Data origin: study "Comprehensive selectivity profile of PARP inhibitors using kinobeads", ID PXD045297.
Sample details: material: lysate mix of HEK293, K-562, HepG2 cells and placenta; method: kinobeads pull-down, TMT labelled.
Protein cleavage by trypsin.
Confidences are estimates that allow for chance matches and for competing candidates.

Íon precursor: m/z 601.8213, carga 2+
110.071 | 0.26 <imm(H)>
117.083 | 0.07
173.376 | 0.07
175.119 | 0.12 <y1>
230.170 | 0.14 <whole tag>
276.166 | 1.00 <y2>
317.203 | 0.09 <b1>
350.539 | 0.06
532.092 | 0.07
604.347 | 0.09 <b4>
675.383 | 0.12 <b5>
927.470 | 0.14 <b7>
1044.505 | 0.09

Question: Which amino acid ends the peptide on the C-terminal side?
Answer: Residue: arginine (R).

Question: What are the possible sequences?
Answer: {"(tmt)-SISSAHDTR": 0.99}

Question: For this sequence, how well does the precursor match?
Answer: Compared with the calculated m/z (601.8200), the error amounts to +2.2 ppm.

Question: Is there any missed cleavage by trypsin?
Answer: No missed sites.

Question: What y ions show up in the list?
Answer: y1 and y2.

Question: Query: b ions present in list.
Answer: b1, b4, b5 and b7.